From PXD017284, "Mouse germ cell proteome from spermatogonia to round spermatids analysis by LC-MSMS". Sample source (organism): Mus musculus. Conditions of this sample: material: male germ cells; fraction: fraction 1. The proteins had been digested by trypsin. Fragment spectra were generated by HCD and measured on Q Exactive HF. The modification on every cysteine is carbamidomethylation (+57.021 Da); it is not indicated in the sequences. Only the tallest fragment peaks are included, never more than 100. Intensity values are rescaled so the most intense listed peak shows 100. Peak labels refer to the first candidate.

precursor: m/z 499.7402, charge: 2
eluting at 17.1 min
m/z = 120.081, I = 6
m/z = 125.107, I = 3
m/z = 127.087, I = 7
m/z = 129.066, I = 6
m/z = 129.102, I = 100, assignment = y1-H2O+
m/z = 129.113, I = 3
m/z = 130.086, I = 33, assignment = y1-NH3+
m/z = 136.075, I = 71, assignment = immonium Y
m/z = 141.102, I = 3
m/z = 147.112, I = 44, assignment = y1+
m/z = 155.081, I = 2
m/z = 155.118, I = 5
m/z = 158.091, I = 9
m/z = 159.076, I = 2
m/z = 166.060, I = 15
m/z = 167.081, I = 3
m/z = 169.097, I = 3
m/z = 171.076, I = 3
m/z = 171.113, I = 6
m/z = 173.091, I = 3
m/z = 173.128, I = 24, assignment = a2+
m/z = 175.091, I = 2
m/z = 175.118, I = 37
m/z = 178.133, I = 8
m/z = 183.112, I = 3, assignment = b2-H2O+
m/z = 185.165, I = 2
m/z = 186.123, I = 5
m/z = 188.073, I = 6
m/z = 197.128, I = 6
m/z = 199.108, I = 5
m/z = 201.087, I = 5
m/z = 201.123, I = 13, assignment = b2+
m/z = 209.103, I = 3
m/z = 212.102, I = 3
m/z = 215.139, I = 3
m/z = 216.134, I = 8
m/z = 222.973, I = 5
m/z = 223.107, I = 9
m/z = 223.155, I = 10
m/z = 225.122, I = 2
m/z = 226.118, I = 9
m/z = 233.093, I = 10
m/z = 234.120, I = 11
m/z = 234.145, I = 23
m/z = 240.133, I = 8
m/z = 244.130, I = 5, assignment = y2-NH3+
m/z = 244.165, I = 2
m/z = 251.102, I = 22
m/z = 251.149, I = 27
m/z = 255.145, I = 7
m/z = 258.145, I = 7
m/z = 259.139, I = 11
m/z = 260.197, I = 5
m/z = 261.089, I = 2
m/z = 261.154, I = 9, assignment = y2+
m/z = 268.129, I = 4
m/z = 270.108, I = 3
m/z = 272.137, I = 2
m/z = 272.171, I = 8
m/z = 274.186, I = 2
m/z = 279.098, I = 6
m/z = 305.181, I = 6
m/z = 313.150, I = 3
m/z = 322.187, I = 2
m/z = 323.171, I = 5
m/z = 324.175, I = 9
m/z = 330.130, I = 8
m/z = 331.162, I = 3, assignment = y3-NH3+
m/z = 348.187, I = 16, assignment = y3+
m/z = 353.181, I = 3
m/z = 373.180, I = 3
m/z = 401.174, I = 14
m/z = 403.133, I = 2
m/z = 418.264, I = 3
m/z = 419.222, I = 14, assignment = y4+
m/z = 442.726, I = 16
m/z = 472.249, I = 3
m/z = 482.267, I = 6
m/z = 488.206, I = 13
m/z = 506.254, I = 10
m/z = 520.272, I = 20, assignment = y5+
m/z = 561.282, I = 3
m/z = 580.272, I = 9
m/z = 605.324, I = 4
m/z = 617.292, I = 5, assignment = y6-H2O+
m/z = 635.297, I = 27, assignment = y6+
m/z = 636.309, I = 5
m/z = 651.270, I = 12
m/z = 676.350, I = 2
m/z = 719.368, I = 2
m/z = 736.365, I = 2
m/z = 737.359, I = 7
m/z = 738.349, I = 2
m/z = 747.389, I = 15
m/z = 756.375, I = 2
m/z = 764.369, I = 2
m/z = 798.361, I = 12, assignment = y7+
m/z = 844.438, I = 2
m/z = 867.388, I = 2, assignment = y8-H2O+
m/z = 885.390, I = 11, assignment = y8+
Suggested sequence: LSYN(deam)TASNK (99%)
Chemical formula: C42H67N11O17; Error: -5.8 ppm; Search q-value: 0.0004; Protein: Large ribosomal subunit protein eL34 (Rpl34, Q9D1R9); Species: Mus musculus; Neutral mass: 997.466 Da